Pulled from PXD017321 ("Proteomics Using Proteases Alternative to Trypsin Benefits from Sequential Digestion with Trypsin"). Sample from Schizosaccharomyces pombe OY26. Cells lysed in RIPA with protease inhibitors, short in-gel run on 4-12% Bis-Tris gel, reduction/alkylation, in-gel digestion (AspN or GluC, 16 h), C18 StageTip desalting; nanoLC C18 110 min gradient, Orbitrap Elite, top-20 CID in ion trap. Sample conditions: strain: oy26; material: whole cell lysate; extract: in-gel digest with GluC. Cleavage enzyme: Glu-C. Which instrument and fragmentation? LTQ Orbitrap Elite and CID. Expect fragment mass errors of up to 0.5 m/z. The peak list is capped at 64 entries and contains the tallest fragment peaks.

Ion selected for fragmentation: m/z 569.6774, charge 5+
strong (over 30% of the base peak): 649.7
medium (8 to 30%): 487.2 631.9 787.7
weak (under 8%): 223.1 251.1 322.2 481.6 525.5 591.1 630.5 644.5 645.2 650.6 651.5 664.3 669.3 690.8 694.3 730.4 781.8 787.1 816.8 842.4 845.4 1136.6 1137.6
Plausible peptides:
  SYAYSLRNSLDDPN[+0.9840]LKDKVDASDKE (confidence 75%)
  something else (confidence 25%)
Assigned peaks: 664.3 [y6]; 730.4 [y13^2]; 487.2 [y13^3]; 845.4 [y15^2]; 251.1 [b2]; 223.1 [a2]; 787.7 [y21^3 or y14^2]